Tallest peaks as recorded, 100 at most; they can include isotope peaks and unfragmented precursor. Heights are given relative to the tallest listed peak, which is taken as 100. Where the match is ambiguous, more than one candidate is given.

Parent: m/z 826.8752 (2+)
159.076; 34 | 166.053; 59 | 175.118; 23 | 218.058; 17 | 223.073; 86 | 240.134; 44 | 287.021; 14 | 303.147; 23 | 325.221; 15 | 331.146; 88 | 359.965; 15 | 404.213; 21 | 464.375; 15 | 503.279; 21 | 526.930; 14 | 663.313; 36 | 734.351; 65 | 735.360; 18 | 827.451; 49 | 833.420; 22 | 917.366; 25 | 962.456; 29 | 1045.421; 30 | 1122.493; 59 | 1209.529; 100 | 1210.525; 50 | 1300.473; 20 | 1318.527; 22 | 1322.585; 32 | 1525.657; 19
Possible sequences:
  IGC[+57.0215]LSC[+57.0215]EVAC[+57.0215]VQEK, firm, 99%
PTMs: carbamidomethylation on C3, carbamidomethylation on C6 and carbamidomethylation on C10; Calculated monoisotopic mass: 1651.7368 Da; Error: -0.6 ppm; Share of listed intensity explained: 55%; Cleavages seen: 9 of 13; Protein's organism: Aquifex aeolicus; Specificity: one end was not made by the enzyme; Order taken from the database: I1-C3, Q12-K14
Assigned peaks: GC[+57.0215] internal (218.058) | a3 (303.147) | b3 (331.146) | y3 (404.213) | y4 (503.279) | y5 (663.313) | y6 (734.351) | y6 M+1 (735.360) | y7 (833.420) | y8 (962.456) | y9 (1122.493) | y10 (1209.529) | y10 M+1 (1210.525) | y11 (1322.585)

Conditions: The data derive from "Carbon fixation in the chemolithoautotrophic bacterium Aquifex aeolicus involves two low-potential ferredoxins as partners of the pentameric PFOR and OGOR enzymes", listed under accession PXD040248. The sample is from Aquifex aeolicus. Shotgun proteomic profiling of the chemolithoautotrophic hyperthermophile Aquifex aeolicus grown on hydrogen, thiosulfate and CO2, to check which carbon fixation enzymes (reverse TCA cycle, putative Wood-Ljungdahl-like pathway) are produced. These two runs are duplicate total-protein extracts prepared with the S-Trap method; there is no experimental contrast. Sample conditions: strain: VF5; material: cells; medium: SME mineral medium with thiosulfate under H2/CO2; time: late exponential phase; extract: total protein extract (5% SDS), S-Trap digestion. Peptides were generated by digestion with trypsin. The instrument in this experiment was Q Exactive; ions were fragmented by HCD.